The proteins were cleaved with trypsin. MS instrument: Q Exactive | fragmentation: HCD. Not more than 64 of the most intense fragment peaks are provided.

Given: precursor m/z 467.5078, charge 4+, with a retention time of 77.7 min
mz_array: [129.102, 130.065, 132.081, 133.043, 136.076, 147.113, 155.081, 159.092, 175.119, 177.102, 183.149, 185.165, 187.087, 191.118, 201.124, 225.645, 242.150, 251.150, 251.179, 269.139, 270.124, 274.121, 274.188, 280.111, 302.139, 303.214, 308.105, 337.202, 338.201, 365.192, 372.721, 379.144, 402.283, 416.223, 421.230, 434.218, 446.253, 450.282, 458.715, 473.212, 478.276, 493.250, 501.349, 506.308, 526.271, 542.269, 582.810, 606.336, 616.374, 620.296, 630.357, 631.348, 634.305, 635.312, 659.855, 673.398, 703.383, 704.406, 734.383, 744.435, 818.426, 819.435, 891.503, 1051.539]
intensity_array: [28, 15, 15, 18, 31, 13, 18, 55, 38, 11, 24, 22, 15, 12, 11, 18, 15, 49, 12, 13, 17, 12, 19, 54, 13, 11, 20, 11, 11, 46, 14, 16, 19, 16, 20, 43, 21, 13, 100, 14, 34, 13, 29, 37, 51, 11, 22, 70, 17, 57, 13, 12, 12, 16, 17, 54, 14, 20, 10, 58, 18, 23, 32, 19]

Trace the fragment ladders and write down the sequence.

For the precursor at m/z 467.5078 in charge state 4+, the neutral mass is 1866.002 Da.

y ions: C-terminus first, starting mass water plus a proton (19.018):
y1 147.113: +128.095 = K
y2 303.214: +156.101 = R
y3 402.283: +99.069 = V
y4 501.349: +99.066 = V
y5 616.374: +115.025 = D
y6 673.398: +57.024 = G
y7 744.435: +71.037 = A
y8 891.503: +147.068 = F
y9 1051.539: +160.036 = C(+57.02)
Delta mass, final y ion to intact peptide (MH+): 815.47 = residues left unassigned

The b ladder begins at 1.007 (a proton) and is read from the N-terminus:
b2 251.150: +250.143 = perhaps H + L/I (order unknown)
b3 365.192: +114.042 = N
b4 478.276: +113.084 = L/I
b? 606.336: +128.060 = perhaps Q, or A + G (order unknown)
b? 703.383: +97.047 = P

b 703.383 plus y 1051.539 differs from the neutral mass plus two protons by 113.09 = L/I

These steps get as far as <250.143>NL<128.060>PLC(cam)FAGDVVRK, leaving the gaps open. L stands for leucine or isoleucine, which have the same mass.

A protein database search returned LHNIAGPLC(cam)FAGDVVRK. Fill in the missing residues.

250.143 = LH (calculated 250.143)
128.060 = AG (calculated 128.059)
The peptide's calculated mass is 1865.993 Da.

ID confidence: very high, 99%
Annotated peaks: 606.34 (b6), 744.44 (y7), 673.40 (y6), 280.11 (internal-C(cam)F-CO), 526.27 (y9²⁺), 251.15 (b2), 365.19 (b3), 478.28 (b4), 891.50 (y8), 501.35 (y4), 129.10 (y1-H2O), 582.81 (y10²⁺), 446.25 (y8²⁺), 421.23 (y11³⁺), 308.11 (internal-C(cam)F), 1051.54 (y9), 402.28 (y3), 155.08 (internal-GP), 133.04 (Imm-C(cam)), 659.86 (y12²⁺), 616.37 (y5), 379.14 (internal-C(cam)FA), 242.15 (internal-IAG), 372.72 (y7²⁺), 703.38 (b7), 450.28 (a4), 147.11 (y1), 251.18 (y4²⁺), 274.12 (internal-LC(cam)), 303.21 (y2), 337.20 (y6²⁺)